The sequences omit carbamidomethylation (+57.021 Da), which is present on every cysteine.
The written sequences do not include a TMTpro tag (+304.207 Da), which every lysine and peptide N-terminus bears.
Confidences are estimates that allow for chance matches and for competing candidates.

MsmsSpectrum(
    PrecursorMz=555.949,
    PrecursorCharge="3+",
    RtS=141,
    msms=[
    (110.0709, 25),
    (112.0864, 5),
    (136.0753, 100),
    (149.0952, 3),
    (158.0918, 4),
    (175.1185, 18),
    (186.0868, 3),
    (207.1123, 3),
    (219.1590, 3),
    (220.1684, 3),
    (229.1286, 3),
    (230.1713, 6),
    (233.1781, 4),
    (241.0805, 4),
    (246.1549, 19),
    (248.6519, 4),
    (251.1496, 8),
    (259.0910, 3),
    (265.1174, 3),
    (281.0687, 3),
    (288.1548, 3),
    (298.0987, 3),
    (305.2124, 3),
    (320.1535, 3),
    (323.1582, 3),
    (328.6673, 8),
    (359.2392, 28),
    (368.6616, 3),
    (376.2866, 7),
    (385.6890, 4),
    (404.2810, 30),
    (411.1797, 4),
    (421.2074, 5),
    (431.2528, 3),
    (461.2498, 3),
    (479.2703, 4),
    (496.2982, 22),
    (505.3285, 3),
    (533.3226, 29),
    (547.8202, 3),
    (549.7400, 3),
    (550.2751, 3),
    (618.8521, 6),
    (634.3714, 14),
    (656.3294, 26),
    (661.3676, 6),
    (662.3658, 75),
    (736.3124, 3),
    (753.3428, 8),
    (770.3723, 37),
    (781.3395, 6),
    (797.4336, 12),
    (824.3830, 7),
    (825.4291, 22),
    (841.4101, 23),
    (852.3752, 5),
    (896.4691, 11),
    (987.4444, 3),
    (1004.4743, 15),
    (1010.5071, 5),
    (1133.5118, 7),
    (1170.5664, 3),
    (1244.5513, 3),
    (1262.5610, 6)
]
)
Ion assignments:
mz,ion
110.0709,imm H
112.0864,imm R-NH3
136.0753,imm Y
158.0918,y1-NH3+
175.1185,y1+
186.0868,int(AN)
229.1286,y2-NH3+
241.0805,int(EE-H2O)
246.1549,y2+
248.6519,y4++
251.1496,int(HL)
259.0910,int(EE)
298.0987,int(CH)
305.2124,cleaved tag
320.1535,y5-NH3++
328.6673,y5++
359.2392,y3+
376.2866,a1+
385.6890,y6++
404.2810,b1+
411.1797,int(CHL)
421.2074,y7++
479.2703,y4-NH3+
496.2982,y4+
505.3285,a2+
533.3226,b2+
550.2751,parent-NH3+++
634.3714,a3+
656.3294,y5+
662.3658,b3+
753.3428,y6-NH3+
770.3723,y6+
797.4336,a4+
824.3830,y7-NH3+
825.4291,b4+
841.4101,y7+
896.4691,b5+
987.4444,y8-NH3+
1004.4743,y8+
1010.5071,b6+
1133.5118,y9+
1244.5513,y10-H2O+
1262.5610,y10+
Best candidate: VEEYANCHLAR
Conf.: confident, 99%
PTMs: only the fixed ones; Calculated monoisotopic mass: 1664.8265 Da; Intensity explained: 89%; Protein match: Serotransferrin (TF, P02787); Organism: Homo sapiens; Cleavage: one end was not made by the enzyme; Order not fixed by the main ion series: none

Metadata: Source species: Homo sapiens. Conditions of this sample: run type: fraction series; material: spinal cord tissue; extract: high-pH reversed-phase peptide fraction; fraction: 57. Protease for the digest: trypsin. Fragment spectra were generated by HCD and measured on Orbitrap Astral.